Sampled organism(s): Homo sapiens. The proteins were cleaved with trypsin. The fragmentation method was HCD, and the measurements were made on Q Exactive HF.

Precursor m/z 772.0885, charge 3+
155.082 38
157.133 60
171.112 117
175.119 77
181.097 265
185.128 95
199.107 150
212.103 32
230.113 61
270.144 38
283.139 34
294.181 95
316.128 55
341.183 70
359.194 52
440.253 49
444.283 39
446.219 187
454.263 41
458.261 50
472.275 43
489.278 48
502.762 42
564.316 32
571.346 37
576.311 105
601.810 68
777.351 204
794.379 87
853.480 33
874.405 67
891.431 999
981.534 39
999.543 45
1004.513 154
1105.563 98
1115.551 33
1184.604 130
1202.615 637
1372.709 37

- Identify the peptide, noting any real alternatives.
  IASSIVAQTAGIPTLPW(diox)SGSGLR
Match probability: 0.90
Runners-up: none

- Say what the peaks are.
  175.12 (y1); 489.28 (y5); 576.31 (y6); 794.38 (y7); 891.43 (y8); 446.22 (y8²⁺); 1004.51 (y9); 502.76 (y9²⁺); 1105.56 (y10); 1202.62 (y11); 601.81 (y11²⁺); 1372.71 (y13); 185.13 (b2); 359.19 (b4); 472.28 (b5); 571.35 (b6); 999.54 (b11); 777.35 (y7-NH3); 874.41 (y8-NH3); 1184.60 (y11-H2O); 341.18 (b4-H2O); 454.26 (b5-H2O); 853.48 (b9-H2O); 981.53 (b11-H2O); 157.13 (a2); 444.28 (a5); 171.11 (internal VA); 181.10 (internal PT-H2O); 199.11 (internal PT); 212.10 (internal QT-H2O); 230.11 (internal QT); 316.13 (internal PW(diox))

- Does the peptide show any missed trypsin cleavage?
  Zero missed sites.

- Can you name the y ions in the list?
  y1, y5, y6, y7, y8, y9, y10, y11 and y13.